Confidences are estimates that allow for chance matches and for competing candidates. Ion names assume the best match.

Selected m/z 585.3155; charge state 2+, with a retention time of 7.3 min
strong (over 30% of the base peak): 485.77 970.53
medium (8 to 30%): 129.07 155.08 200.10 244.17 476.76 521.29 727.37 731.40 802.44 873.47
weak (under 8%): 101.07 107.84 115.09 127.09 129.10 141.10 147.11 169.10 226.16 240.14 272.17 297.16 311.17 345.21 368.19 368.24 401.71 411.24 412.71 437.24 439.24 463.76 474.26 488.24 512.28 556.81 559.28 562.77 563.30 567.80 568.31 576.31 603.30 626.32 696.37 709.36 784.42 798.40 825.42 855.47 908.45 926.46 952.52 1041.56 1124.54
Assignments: {"a2": 101.07, "b2": 129.07, "y1-H2O": 129.10, "int. AP-CO": 141.10, "y1": 147.11, "int. AP": 169.10, "b3": 200.10, "y2-H2O": 226.16, "int. AAP": 240.14, "y2": 244.17, "b4": 297.16, "int. AAPA": 311.17, "y3": 345.21, "a6": 411.24, "y8²⁺": 437.24, "b6": 439.24, "y4": 474.26, "y9-H2O²⁺": 476.76, "y9²⁺": 485.77, "y10-H2O²⁺": 512.28, "y10²⁺": 521.29, "y11²⁺": 556.81, "prec-H2O²⁺": 576.31, "y5": 603.30, "int. PAAKEE": 626.32, "b8": 696.37, "y6": 731.40, "y7-H2O": 784.42, "y7": 802.44, "b9": 825.42, "y8-H2O": 855.47, "y8": 873.47, "b10-H2O": 908.45, "b10": 926.46, "y9-H2O": 952.52, "y9": 970.53, "y10": 1041.56}
Suggested sequence: GAAPAAKEETPK
Confidence: 99%
Modified residues: none
Intensity explained: 86%
Bond coverage: 11 of 11
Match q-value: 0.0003
Neutral mass: 1168.616 Da
Termini: one end was not made by the enzyme

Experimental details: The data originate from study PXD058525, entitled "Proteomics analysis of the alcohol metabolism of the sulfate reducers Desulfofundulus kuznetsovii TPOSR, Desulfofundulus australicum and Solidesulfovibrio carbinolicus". Experimental condition: material: cells; genotype: wild type; treatment: electron donor: ethanol; dose: 20 mM; medium: sulfate basal medium with cobalt and vitamin B12; time: mid-exponential phase. The proteins were cleaved with trypsin. These are HCD spectra acquired on Orbitrap Exploris 480.